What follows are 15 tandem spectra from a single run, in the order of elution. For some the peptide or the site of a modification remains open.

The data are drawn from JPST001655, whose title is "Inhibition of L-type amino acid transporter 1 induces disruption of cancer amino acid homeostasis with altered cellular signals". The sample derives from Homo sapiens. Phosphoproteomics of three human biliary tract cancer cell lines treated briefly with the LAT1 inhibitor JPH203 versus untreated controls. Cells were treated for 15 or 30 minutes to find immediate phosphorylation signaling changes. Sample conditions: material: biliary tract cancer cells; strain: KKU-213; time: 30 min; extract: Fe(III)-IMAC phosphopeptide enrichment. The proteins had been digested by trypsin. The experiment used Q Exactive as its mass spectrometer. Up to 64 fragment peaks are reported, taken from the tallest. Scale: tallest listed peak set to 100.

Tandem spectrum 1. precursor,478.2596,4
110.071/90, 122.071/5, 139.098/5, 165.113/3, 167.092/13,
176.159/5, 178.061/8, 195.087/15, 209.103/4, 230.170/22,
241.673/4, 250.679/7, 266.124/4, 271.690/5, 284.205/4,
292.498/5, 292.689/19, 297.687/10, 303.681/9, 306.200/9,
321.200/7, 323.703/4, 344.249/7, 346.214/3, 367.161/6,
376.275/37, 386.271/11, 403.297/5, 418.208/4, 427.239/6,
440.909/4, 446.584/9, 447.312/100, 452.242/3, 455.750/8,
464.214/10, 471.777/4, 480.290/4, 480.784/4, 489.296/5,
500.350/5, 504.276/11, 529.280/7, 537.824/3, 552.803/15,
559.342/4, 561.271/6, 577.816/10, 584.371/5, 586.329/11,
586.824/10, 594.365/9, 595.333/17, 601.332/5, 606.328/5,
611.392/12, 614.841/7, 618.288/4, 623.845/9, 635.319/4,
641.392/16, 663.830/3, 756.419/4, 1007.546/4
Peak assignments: 376.275 y1, 447.312 y2, 584.371 y3, 292.689 y3++, 641.392 y4, 321.200 y4++, 756.419 y5, 427.239 y6++, 455.750 y7++, 1007.546 y8, 504.276 y8++, 552.803 y9++, 601.332 y10++, 386.271 b1, 271.690 b2++, 452.242 b5++, 529.280 b7++, 635.319 b9++, 663.830 b10++, 611.392 b3-H3PO4, 306.200 b3-H3PO4++, 480.290 b7-H3PO4++, 586.329 b9-H3PO4++, 614.841 b10-H3PO4++, 167.092 internal GH-CO, 195.087 internal GH, 209.103 internal HA, 266.124 internal GHA, 367.161 internal PGPD, 464.214 internal PPGPD, 110.071 imm(H), 230.170 intact tag
Proposed peptide: (+229.16)-RRS(+79.97)PPPGPDGHAK(+229.16)
Assignment confidence: firm, 99%
Could also be: nothing close
Error: +0.2 ppm
Intensity explained: 71%
Bond coverage: 12 of 12
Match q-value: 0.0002

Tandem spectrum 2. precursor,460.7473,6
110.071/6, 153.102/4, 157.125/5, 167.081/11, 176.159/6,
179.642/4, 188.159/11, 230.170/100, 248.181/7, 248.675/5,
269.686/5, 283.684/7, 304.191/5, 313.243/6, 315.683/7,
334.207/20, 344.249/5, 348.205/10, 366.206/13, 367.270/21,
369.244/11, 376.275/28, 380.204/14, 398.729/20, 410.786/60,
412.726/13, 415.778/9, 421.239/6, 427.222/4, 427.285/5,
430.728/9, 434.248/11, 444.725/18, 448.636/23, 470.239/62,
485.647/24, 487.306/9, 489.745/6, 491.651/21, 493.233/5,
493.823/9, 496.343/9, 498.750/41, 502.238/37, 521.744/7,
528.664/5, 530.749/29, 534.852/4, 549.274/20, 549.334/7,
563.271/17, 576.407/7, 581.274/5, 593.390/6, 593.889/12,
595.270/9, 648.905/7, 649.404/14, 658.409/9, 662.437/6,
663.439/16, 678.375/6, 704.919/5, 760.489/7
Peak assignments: 376.275 y1, 367.270 y2++, 315.683 b3++, 380.204 b4++, 444.725 b5++, 502.238 b6++, 530.749 b7++, 595.270 b8++, 493.823 y5-H3PO4++, 493.233 b6-H2O++, 521.744 b7-H2O++, 230.170 intact tag
Proposed peptide: (+229.16)-RPM(+15.99)EEDGEEK(+229.16)SPS(+79.97)K(+229.16)K(+229.16)
Assignment confidence: tentative, 60%
Could also be: (+229.16)-RPM(+15.99)EEDGEEK(+229.16)S(+79.97)PSK(+229.16)K(+229.16) (tentative, 40%)
The doubt is over which residue is modified.

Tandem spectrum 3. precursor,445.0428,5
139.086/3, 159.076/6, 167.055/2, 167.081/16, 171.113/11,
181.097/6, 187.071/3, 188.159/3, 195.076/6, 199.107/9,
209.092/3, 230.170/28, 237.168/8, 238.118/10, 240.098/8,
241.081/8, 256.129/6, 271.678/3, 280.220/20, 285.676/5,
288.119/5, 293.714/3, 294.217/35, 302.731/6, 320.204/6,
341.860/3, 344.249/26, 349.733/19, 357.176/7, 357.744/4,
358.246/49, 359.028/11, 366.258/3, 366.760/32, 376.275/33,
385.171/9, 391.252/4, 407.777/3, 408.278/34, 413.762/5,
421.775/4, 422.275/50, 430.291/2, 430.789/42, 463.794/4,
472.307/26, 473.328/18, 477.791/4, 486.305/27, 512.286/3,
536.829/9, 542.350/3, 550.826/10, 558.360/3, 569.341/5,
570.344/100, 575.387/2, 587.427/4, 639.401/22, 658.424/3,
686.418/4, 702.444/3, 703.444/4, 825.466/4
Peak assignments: 376.275 y1, 473.328 y2, 237.168 y2++, 587.427 b1, 294.217 b1++, 358.246 b2++, 422.275 b3++, 486.305 b4++, 550.826 b5++, 542.350 y3-H3PO4, 271.678 y3-H3PO4++, 639.401 y4-H3PO4, 320.204 y4-H3PO4++, 825.466 y6-H3PO4, 512.286 y8-H3PO4++, 349.733 b2-NH3++, 413.762 b3-NH3++, 477.791 b4-NH3++, 238.118 internal PTG-H2O, 256.129 internal PTG, 288.119 internal TGE, 385.171 internal EPTG, 230.170 intact tag
Proposed peptide: (+229.16)-K(+229.16)QQQEPTGEPS(+79.97)PK(+229.16)
Assignment confidence: firm, 99%
Could also be: nothing close
Error: +0.7 ppm
Intensity explained: 44%
Bond coverage: 7 of 12
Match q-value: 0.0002

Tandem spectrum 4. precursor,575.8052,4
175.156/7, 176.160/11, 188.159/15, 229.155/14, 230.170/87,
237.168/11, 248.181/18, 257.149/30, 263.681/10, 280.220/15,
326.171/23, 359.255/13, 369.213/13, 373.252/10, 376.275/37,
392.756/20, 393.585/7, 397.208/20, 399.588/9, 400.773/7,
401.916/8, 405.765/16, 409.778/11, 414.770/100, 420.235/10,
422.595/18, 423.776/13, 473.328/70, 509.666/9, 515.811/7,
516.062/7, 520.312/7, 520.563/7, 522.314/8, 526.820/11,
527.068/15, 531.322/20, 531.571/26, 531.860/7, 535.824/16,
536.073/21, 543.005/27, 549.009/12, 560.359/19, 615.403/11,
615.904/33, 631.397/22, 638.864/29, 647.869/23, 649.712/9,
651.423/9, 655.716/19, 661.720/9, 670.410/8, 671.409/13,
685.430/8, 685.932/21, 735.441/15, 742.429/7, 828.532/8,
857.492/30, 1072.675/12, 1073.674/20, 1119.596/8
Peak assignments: 376.275 y1, 473.328 y2, 237.168 y2++, 560.359 y3, 631.397 y4, 857.492 y6, 373.252 b3++, 638.864 b7++, 742.429 y5-H2O, 828.532 b4-H3PO4, 414.770 b4-H3PO4++, 230.170 intact tag
Proposed peptide: (+229.16)-K(+229.16)GTT(+79.97)PPRS(+79.97)PEASPK(+229.16)
Assignment confidence: firm, 98%
Could also be: nothing close
Error: -1.3 ppm
Intensity explained: 37%
Bond coverage: 7 of 13
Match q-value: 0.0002

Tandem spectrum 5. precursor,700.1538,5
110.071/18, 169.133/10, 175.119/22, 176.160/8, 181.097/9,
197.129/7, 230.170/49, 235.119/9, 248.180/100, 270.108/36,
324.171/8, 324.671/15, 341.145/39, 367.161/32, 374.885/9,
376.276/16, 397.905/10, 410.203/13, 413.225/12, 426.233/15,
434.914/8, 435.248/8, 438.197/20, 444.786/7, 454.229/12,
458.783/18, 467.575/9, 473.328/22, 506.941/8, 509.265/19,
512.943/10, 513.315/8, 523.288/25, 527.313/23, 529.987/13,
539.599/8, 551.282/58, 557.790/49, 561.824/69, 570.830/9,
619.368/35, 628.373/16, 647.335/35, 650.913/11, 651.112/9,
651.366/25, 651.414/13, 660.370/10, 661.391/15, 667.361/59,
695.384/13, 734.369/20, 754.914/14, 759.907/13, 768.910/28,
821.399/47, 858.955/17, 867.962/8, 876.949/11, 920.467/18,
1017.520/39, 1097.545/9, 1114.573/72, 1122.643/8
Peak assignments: 175.119 y1, 413.225 y3, 647.335 y5, 324.171 y5++, 734.369 y6, 821.399 y7, 920.467 y8, 1017.520 y9, 509.265 y9++, 1114.573 y10, 557.790 y10++, 458.783 b4++, 527.313 b5++, 1097.545 y10-NH3, 1122.643 b6-H3PO4, 561.824 b6-H3PO4++, 768.910 b10-H3PO4++, 867.962 b12-H3PO4++, 270.108 internal PGD, 341.145 internal PGDA, 367.161 internal PPGD, 438.197 internal PPGDA, 454.229 internal PGDAL, 551.282 internal PPGDAL, 110.071 imm(H), 230.170 intact tag
Proposed peptide: (+229.16)-NSQK(+229.16)HS(+79.97)PTSEPTPPGDALPPVSSPHTHR
Assignment confidence: fair, 75%
Could also be: (+229.16)-NSQK(+229.16)HSPTS(+79.97)EPTPPGDALPPVSSPHTHR (speculative, 5%)
The doubt is over which residue is modified.

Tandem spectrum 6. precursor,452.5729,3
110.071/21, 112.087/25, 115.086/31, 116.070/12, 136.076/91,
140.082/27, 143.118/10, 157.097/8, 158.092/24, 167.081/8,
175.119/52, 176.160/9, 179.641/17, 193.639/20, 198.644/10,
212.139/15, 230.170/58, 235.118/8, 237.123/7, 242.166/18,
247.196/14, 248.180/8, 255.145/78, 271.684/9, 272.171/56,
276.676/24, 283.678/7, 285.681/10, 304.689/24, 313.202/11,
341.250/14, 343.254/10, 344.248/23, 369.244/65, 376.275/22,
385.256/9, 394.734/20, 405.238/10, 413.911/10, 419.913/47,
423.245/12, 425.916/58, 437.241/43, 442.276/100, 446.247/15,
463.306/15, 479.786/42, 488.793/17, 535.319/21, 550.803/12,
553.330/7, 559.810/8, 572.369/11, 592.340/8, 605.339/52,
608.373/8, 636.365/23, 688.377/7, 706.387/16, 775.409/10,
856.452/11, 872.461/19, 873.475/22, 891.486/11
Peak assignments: 175.119 y1, 272.171 y2, 385.256 y3, 442.276 y4, 605.339 y5, 706.387 y6, 193.639 b1++, 242.166 b2++, 158.092 y1-NH3, 255.145 y2-NH3, 688.377 y6-H2O, 775.409 y7-H3PO4, 872.461 y8-H3PO4, 276.676 b3-H3PO4++, 873.475 b6-H3PO4, 437.241 b6-H3PO4++, 419.913 parent-H3PO4+++, 112.087 imm(R-NH3), 136.076 imm(Y), 230.170 intact tag
Proposed peptide: (+229.16)-RPS(+79.97)TYGIPR
Assignment confidence: good, 85%
Could also be: (+229.16)-RPST(+79.97)YGIPR (speculative, 10%)
The doubt is over which residue is modified.
Error: +0.5 ppm
Intensity explained: 52%
Bond coverage: 8 of 8
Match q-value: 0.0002

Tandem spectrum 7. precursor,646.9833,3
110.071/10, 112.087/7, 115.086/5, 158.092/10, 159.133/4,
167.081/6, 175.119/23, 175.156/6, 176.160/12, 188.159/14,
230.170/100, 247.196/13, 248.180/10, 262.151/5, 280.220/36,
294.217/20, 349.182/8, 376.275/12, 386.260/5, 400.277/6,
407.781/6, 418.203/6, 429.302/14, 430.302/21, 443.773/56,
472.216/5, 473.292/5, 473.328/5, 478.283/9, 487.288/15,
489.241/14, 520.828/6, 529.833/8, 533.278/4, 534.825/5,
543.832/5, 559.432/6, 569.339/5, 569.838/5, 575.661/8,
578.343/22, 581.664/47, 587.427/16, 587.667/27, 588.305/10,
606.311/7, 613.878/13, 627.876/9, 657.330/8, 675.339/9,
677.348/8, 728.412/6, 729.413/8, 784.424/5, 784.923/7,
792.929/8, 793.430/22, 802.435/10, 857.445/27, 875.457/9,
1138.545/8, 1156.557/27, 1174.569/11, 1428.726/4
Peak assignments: 175.119 y1, 262.151 y2, 349.182 y3, 587.427 b1, 294.217 b1++, 386.260 b3++, 443.773 b4++, 158.092 y1-NH3, 418.203 y4-H3PO4, 489.241 y5-H3PO4, 588.305 y6-H3PO4, 675.339 y7-H3PO4, 478.283 b5-H3PO4++, 534.825 b6-H3PO4++, 578.343 b7-H3PO4++, 627.876 b8-H3PO4++, 559.432 a1, 112.087 imm(R-NH3), 230.170 intact tag
Proposed peptide: (+229.16)-K(+229.16)PSDS(+79.97)LSVAS(+79.97)SSR
Assignment confidence: fair, 75%
Could also be: (+229.16)-K(+229.16)PSDSLS(+79.97)VAS(+79.97)SSR (speculative, 10%); (+229.16)-K(+229.16)PSDS(+79.97)LSVASS(+79.97)SR (speculative, 5%)
The doubt is over which residue is modified.

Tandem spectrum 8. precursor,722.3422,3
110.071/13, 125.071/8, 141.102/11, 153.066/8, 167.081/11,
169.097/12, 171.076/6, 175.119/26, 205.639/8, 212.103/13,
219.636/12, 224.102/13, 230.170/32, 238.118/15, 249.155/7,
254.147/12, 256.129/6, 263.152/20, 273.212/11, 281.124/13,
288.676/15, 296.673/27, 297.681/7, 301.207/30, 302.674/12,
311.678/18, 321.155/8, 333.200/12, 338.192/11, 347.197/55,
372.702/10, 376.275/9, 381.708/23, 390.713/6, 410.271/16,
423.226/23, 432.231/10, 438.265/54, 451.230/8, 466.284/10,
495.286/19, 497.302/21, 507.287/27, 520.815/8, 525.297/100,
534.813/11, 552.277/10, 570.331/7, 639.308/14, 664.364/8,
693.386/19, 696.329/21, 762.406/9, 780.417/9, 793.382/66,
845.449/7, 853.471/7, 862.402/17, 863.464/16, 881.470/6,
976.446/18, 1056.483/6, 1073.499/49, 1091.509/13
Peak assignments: 175.119 y1, 451.230 y3, 552.277 y4, 639.308 y5, 696.329 y6, 793.382 y7, 301.207 b1, 438.265 b2, 219.636 b2++, 525.297 b3, 263.152 b3++, 311.678 b4++, 693.386 b5, 347.197 b5++, 780.417 b6, 390.713 b6++, 881.470 b7, 862.402 y8-H3PO4, 976.446 y9-H3PO4, 1073.499 y10-H3PO4, 507.287 b3-H2O, 254.147 b3-H2O++, 302.674 b4-H2O++, 338.192 b5-H2O++, 762.406 b6-H2O, 381.708 b6-H2O++, 432.231 b7-H2O++, 273.212 a1, 410.271 a2, 497.302 a3, 853.471 a7, 141.102 internal PA-CO, 169.097 internal PA, 212.103 internal PN, 238.118 internal SPA-H2O, 256.129 internal SPA, 110.071 imm(H), 230.170 intact tag
Proposed peptide: (+229.16)-AHSPASTLPNS(+79.97)PGSTFER
Assignment confidence: good, 90%
Could also be: nothing close
Error: -4.9 ppm
Intensity explained: 74%
Bond coverage: 13 of 17
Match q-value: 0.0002

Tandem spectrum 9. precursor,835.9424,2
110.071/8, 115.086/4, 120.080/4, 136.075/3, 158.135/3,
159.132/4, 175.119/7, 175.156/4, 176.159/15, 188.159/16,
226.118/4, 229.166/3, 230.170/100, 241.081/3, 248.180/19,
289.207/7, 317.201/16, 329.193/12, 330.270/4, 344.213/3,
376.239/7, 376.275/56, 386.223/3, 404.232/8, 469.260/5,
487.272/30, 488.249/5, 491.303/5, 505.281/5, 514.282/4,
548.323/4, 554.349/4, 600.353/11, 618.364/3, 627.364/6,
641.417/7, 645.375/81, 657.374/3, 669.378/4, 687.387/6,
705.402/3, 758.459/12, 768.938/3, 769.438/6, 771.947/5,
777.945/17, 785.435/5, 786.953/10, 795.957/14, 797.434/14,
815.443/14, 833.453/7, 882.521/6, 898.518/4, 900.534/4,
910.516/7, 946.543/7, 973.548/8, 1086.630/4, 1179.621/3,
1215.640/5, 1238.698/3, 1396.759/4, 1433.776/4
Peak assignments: 376.275 y1, 491.303 y2, 548.323 y3, 645.375 y4, 758.459 y5, 317.201 b1, 404.232 b2, 505.281 b3, 618.364 b4, 627.364 y4-H2O, 386.223 b2-H2O, 487.272 b3-H2O, 600.353 b4-H2O, 687.387 b5-H3PO4, 815.443 b6-H3PO4, 289.207 a1, 376.239 a2, 786.953 parent-H3PO4++, 230.170 intact tag
Proposed peptide: (+229.16)-SSTLS(+79.97)QLPGDK(+229.16)
Assignment confidence: firm, 98%
Could also be: nothing close
Error: +0.5 ppm
Intensity explained: 58%
Bond coverage: 9 of 10

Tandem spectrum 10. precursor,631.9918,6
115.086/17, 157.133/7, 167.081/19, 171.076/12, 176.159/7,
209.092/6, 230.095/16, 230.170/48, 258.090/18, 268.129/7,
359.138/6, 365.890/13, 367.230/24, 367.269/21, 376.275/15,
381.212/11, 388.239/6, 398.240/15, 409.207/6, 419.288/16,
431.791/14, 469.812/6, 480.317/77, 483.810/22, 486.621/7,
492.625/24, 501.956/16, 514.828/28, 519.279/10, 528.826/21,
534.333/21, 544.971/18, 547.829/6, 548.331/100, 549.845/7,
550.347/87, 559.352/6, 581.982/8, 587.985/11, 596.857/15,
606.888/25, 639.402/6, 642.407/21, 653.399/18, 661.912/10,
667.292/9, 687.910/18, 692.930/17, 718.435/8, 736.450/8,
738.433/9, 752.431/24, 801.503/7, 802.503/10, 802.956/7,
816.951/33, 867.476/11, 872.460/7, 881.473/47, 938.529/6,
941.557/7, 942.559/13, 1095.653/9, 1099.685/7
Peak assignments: 376.275 y1, 367.269 y2++, 431.791 y3++, 367.230 b1, 480.317 b2, 419.288 b3++, 483.810 b4++, 1095.653 b5, 548.331 b5++, 365.890 b5+++, 596.857 b6++, 398.240 b6+++, 653.399 b7++, 514.828 y5-H3PO4++, 1099.685 y6-H3PO4, 550.347 y6-H3PO4++, 606.888 y7-H3PO4++, 642.407 y8-H3PO4++, 692.930 y9-H3PO4++, 736.450 y10-H3PO4++, 687.910 b8-H3PO4++, 752.431 b9-H3PO4++, 816.951 b10-H3PO4++, 881.473 b11-H3PO4++, 230.095 internal PC(+57.02)-CO, 258.090 internal PC(+57.02), 359.138 internal PC(+57.02)T, 230.170 intact tag
Proposed peptide: (+229.16)-HIK(+229.16)EEPLS(+79.97)EEEPC(+57.02)TSTAIAS(+79.97)PEK(+229.16)K(+229.16)
Assignment confidence: firm, 99%
Could also be: nothing close
Error: +1.6 ppm
Intensity explained: 67%
Bond coverage: 10 of 23

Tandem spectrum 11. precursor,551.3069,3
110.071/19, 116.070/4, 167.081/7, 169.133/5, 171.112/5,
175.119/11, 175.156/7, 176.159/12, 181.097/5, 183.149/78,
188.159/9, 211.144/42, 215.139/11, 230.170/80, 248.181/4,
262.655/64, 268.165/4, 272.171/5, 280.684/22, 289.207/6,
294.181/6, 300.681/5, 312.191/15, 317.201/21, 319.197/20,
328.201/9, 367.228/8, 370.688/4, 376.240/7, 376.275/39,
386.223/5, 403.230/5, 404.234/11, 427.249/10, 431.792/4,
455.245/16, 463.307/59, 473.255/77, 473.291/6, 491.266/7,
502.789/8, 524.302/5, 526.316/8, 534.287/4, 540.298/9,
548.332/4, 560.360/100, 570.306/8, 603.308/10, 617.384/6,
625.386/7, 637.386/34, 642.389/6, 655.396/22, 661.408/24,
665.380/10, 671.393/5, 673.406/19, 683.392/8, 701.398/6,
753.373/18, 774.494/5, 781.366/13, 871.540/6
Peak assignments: 376.275 y1, 463.307 y2, 560.360 y3, 280.684 y3++, 661.408 y4, 774.494 y5, 871.540 y6, 317.201 b1, 404.234 b2, 781.366 b5, 272.171 y3-NH3++, 386.223 b2-H2O, 473.255 b3-H3PO4, 570.306 b4-H3PO4, 683.392 b5-H3PO4, 289.207 a1, 376.240 a2, 753.373 a5, 294.181 internal PLT-H2O, 312.191 internal PLT, 230.170 intact tag
Proposed peptide: (+229.16)-SSS(+79.97)PIPLTPSK(+229.16)
Assignment confidence: firm, 98%
Could also be: nothing close
Error: -0.6 ppm
Intensity explained: 49%
Bond coverage: 8 of 10
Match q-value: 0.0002

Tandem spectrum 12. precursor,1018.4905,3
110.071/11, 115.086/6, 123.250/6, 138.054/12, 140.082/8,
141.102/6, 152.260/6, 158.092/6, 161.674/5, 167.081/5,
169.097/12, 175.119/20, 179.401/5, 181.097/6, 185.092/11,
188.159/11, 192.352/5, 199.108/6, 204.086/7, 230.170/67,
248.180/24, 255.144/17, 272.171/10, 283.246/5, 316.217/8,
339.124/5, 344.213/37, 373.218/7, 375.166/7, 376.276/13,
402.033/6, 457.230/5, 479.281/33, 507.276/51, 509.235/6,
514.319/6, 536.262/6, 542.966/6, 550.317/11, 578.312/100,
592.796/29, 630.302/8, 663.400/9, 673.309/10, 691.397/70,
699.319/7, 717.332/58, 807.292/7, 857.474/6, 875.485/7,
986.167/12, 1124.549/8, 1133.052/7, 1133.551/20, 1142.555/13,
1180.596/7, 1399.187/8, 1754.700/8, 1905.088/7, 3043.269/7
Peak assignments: 175.119 y1, 272.171 y2, 373.218 y3, 630.302 y5, 717.332 y6, 592.796 y10++, 344.213 b1, 507.276 b2, 578.312 b3, 691.397 b4, 875.485 b6, 158.092 y1-NH3, 255.144 y2-NH3, 699.319 y6-H2O, 1133.052 y22-H3PO4++, 857.474 b6-H2O, 316.217 a1, 479.281 a2, 550.317 a3, 663.400 a4, 141.102 internal PA-CO, 167.081 internal PS-H2O, 169.097 internal PA, 181.097 internal TP-H2O, 185.092 internal PS, 199.108 internal TP, 230.170 intact tag
Proposed peptide: (+229.16)-NYALPSPATTEGGSLT(+79.97)PVRDSPC(+57.02)TPR
Assignment confidence: tentative, 40%
Could also be: (+229.16)-NYALPSPAT(+79.97)TEGGSLTPVRDSPC(+57.02)TPR (speculative, 15%); (+229.16)-NYALPSPATTEGGS(+79.97)LTPVRDSPC(+57.02)TPR (speculative, 15%); (+229.16)-NYALPSPATT(+79.97)EGGSLTPVRDSPC(+57.02)TPR (speculative, 10%)
The doubt is over which residue is modified.

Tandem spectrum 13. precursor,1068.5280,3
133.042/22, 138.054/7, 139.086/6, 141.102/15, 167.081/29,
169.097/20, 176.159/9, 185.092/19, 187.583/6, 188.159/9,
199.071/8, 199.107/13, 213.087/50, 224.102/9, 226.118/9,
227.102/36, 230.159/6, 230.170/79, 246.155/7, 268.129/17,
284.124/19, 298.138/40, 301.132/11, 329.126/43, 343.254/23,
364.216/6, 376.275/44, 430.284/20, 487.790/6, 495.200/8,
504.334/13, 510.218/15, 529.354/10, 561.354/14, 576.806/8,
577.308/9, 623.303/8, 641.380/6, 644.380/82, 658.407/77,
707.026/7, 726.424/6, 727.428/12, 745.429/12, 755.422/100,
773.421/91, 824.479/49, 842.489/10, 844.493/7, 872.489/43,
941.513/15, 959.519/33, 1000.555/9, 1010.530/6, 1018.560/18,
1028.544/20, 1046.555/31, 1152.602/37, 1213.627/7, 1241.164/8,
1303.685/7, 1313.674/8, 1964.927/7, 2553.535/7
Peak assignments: 376.275 y1, 504.334 y2, 561.354 y3, 658.407 y4, 343.254 b1, 430.284 b2, 529.354 b3, 644.380 b4, 773.421 b5, 872.489 b6, 959.519 b7, 1046.555 b8, 641.380 y4-NH3, 727.428 y5-H3PO4, 364.216 y5-H3PO4++, 824.479 y6-H3PO4, 1152.602 y9-H3PO4, 576.806 y9-H3PO4++, 941.513 b7-H2O, 1028.544 b8-H2O, 1313.674 b11-H2O, 745.429 a5, 844.493 a6, 1018.560 a8, 141.102 internal AP-CO, 167.081 internal SP-H2O, 169.097 internal AP, 185.092 internal SP, 199.107 internal TP, 213.087 internal PD, 227.102 internal PE, 284.124 internal APD, 298.138 internal PEA, 329.126 internal PAC(+57.02), 510.218 internal PEAPD, 623.303 internal PEAPDI, 133.042 imm(C(cam)), 230.170 intact tag, 577.308 y9-H3PO4++ M+1
Proposed peptide: (+229.16)-LSVDEVSSPSTPEAPDIPAC(+57.02)PS(+79.97)PGQK(+229.16)
Assignment confidence: firm, 99%
Could also be: nothing close
Error: +3.5 ppm
Intensity explained: 79%
Bond coverage: 12 of 25

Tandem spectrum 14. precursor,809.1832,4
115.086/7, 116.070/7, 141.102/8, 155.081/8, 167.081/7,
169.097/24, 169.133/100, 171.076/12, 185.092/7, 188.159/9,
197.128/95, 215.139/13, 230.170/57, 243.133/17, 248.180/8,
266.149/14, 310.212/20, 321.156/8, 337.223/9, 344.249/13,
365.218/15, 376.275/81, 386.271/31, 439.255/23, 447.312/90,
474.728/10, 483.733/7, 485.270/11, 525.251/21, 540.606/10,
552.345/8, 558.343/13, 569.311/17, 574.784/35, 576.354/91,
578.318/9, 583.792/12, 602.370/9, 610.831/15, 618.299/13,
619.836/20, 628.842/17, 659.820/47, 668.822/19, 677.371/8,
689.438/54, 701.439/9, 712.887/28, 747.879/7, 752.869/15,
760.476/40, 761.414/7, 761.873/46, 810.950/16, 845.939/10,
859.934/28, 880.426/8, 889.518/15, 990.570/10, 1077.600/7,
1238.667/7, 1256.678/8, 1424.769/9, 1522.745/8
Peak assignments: 376.275 y1, 447.312 y2, 576.354 y3, 689.438 y4, 760.476 y5, 889.518 y6, 990.570 y7, 1077.600 y8, 386.271 b1, 483.733 b6++, 583.792 b8++, 1522.745 b12, 761.873 b12++, 859.934 b14++, 558.343 y3-H2O, 552.345 b3-H2O, 474.728 b6-H2O++, 485.270 b7-H3PO4++, 525.251 b7-H2O++, 574.784 b8-H2O++, 578.318 b9-H3PO4++, 618.299 b9-H2O++, 1256.678 b10-H3PO4, 628.842 b10-H3PO4++, 668.822 b10-H2O++, 677.371 b11-H3PO4++, 1424.769 b12-H3PO4, 712.887 b12-H3PO4++, 752.869 b12-H2O++, 761.414 b13-H3PO4++, 810.950 b14-H3PO4++, 141.102 internal PA-CO, 167.081 internal PS-H2O, 169.097 internal PA, 169.133 internal PV-CO, 185.092 internal PS, 197.128 internal PV, 215.139 internal IE-CO, 243.133 internal IE, 266.149 internal PAP, 310.212 internal PVI, 365.218 internal PAPV, 439.255 internal PVIE, 230.170 intact tag
Proposed peptide: (+229.16)-RPSTS(+79.97)QTVSTPAPVPVIESTEAIEAK(+229.16)
Assignment confidence: tentative, 40%
Could also be: (+229.16)-RPS(+79.97)TSQTVSTPAPVPVIESTEAIEAK(+229.16) (speculative, 30%); (+229.16)-RPST(+79.97)SQTVSTPAPVPVIESTEAIEAK(+229.16) (speculative, 20%); (+229.16)-RPSTSQT(+79.97)VSTPAPVPVIESTEAIEAK(+229.16) (speculative, 5%)
The doubt is over which residue is modified.

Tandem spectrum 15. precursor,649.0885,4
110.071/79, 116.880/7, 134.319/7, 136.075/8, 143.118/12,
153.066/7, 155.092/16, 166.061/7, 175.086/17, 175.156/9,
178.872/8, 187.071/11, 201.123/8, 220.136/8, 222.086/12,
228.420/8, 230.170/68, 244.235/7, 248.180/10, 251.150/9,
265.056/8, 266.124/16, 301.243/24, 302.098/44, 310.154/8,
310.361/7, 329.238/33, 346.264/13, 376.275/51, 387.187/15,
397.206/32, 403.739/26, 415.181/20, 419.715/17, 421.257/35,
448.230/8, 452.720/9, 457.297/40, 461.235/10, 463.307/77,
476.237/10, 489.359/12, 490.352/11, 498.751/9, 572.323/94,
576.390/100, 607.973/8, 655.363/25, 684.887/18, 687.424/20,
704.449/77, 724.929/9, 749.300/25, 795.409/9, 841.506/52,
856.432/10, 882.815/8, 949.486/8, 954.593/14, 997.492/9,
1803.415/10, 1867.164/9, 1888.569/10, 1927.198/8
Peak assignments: 376.275 y1, 463.307 y2, 576.390 y3, 704.449 y4, 841.506 y5, 421.257 y5++, 954.593 y6, 684.887 y10++, 329.238 b1, 457.297 b2, 572.323 b3, 687.424 y4-NH3, 655.363 b4-H3PO4, 856.432 b6-H3PO4, 301.243 a1, 187.071 internal GE, 201.123 internal LS, 251.150 internal IH, 266.124 internal HQ, 302.098 internal GED, 415.181 internal LGED, 110.071 imm(H), 230.170 intact tag
Proposed peptide: (+229.16)-VQDT(+79.97)SNTGLGEDIIHQLSK(+229.16)
Assignment confidence: tentative, 45%
Could also be: (+229.16)-VQDTS(+79.97)NTGLGEDIIHQLSK(+229.16) (tentative, 40%); (+229.16)-VQDTSNT(+79.97)GLGEDIIHQLSK(+229.16) (speculative, 10%)
The doubt is over which residue is modified.